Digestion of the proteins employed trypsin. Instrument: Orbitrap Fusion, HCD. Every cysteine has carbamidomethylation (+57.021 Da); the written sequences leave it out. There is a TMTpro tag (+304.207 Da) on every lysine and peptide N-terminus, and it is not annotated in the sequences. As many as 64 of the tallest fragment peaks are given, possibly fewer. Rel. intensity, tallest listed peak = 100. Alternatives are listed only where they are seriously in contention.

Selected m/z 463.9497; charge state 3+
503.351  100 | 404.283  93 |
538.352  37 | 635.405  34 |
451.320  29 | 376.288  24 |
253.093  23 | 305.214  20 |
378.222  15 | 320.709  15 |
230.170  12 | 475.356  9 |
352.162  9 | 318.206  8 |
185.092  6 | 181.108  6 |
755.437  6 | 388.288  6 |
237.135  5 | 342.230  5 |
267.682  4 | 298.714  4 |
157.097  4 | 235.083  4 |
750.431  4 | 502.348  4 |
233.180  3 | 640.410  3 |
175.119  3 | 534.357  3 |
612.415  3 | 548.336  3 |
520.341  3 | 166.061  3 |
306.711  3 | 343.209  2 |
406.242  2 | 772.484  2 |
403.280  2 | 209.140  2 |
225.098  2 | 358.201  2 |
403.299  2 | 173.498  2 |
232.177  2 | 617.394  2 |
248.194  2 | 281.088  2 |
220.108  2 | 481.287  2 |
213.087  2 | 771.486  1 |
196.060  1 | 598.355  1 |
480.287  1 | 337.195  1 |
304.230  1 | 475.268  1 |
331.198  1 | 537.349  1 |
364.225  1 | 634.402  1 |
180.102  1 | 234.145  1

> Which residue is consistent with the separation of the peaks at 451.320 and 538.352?
Observed 87.032, residue mass 87.032, matched to serine (S).

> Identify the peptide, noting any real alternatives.
VVHDPSK (confident)

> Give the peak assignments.
503.351 (b2), 404.283 (b1), 538.352 (y2), 635.405 (y3), 451.320 (y1), 376.288 (a1), 253.093 (internal-HD), 305.214 (tag ion), 378.222 (b4++), 320.709 (b3++), 475.356 (a2), 352.162 (internal-VHD), 318.206 (y3++), 185.092 (internal-PS), 755.437 (b4), 237.135 (internal-VH), 157.097 (internal-PS-CO), 750.431 (y4), 640.410 (b3), 612.415 (a3), 520.341 (y2-H2O), 209.140 (internal-VH-CO), 225.098 (internal-HD-CO), 617.394 (y3-H2O), 213.087 (internal-DP)

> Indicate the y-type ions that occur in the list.
y1, y2, y3 and y4.